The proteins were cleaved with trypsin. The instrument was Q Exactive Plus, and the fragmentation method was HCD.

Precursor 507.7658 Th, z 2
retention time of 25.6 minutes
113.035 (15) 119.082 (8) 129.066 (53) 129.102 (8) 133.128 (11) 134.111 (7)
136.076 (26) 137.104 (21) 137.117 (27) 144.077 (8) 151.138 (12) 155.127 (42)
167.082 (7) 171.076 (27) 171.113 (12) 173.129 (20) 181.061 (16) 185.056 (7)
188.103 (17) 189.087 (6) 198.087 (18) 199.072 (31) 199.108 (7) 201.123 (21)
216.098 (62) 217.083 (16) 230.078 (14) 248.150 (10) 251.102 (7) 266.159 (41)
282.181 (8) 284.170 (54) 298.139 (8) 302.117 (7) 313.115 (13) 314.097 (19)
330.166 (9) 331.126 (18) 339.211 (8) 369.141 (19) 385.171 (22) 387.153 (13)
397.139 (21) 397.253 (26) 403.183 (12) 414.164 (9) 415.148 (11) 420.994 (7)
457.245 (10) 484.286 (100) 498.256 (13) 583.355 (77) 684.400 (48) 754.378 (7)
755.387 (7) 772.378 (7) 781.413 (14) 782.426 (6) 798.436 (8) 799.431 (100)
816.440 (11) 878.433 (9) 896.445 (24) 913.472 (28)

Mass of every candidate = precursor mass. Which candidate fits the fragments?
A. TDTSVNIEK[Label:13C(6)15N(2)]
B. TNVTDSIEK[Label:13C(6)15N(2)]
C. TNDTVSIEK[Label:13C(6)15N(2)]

TNDTVSIEK[Label:13C(6)15N(2)], labeled C.

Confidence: near certain
Marked peaks: y(1)-H2O 137.117, y(1) 155.127, int(TV-CO) 173.129, a(2) 188.103, int(DT-CO) 189.087, b(2)-H2O 198.087, b(2)-NH3 199.072, int(TV) 201.123, b(2) 216.098, int(DT) 217.083, int(ND) 230.078, y(2)-H2O 266.159, y(2) 284.170, b(3)-H2O 313.115, b(3)-NH3 314.097, int(SIE) 330.166, b(3) 331.126, y(3) 397.253, int(DTVS) 403.183, b(4)-H2O 414.164, b(4)-NH3 415.148, y(8)²⁺ 457.245, y(4) 484.286, y(5) 583.355, y(6) 684.400, y(7)-H2O 781.413, y(7) 799.431, y(8)-NH3 896.445, y(8) 913.472